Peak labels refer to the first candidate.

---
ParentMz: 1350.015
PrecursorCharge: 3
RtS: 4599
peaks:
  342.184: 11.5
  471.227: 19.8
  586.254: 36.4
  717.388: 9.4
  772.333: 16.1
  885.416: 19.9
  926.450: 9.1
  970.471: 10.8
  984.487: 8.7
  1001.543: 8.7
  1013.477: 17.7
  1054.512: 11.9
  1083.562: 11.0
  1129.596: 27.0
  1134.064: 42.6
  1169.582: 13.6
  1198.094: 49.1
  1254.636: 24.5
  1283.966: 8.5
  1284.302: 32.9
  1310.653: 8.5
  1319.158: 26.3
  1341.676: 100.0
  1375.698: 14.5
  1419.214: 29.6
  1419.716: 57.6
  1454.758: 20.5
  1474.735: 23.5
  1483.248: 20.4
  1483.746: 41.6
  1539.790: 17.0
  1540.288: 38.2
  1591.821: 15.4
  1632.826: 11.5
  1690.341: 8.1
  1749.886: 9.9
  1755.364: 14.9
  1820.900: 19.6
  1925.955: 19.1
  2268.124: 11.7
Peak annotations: y14 = 1341.676, y28²⁺ 13C = 1419.716, y24²⁺ = 1198.094, y22²⁺ = 1134.064, y29²⁺ 13C = 1483.746, y30²⁺ 13C = 1540.288, internal PLMED = 586.254, y36³⁺ 13C = 1284.302, y28²⁺ = 1419.214, y12 = 1129.596, y26²⁺ = 1319.158, y25²⁺ = 1254.636, y29-NH3²⁺ = 1474.735, y15 = 1454.758, y29²⁺ = 1483.248, internal PLME = 471.227, y30²⁺ = 1539.790, internal PLMEDW = 772.333, y16 = 1591.821, y27²⁺ = 1375.698, y23²⁺ = 1169.582, y31²⁺ = 1632.826, internal PLM = 342.184, b9 = 1083.562, b8 = 970.471, y18 = 1749.886, y7 = 717.388, y11 = 1001.543, y26-NH3²⁺ = 1310.653, y36³⁺ = 1283.966, y32²⁺ = 1690.341
Candidates, best first:
- VVPLMEDWLQSLEIGAPYWASAHLPDQGAGVGLTEAAR, high, 99%
Modified residues: none
Chemical formula: C183H279N47O55S
Matched intensity: 85%
Backbone bonds with an ion: 19 of 37
Species: Cupriavidus necator
Measured neutral mass: 4047.023 Da
Residues whose order the peaks leave open: P3-E6, P17-A20, S21-A22, P25-D26, G28-V31, G32-R38

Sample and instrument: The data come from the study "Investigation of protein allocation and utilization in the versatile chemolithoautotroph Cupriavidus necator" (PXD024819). The sample comes from Cupriavidus necator H16. Recorded for this sample: strain: H16 (DSM 428); genome: GCA_000009285.2; material: whole cells; setting: chemostat steady state; medium: minimal medium, ammonium limitation (fructose carbon source); dilution rate: 0.25 per hour. Enzyme used for proteolysis: trypsin. Data were collected with HCD fragmentation on Q Exactive HF.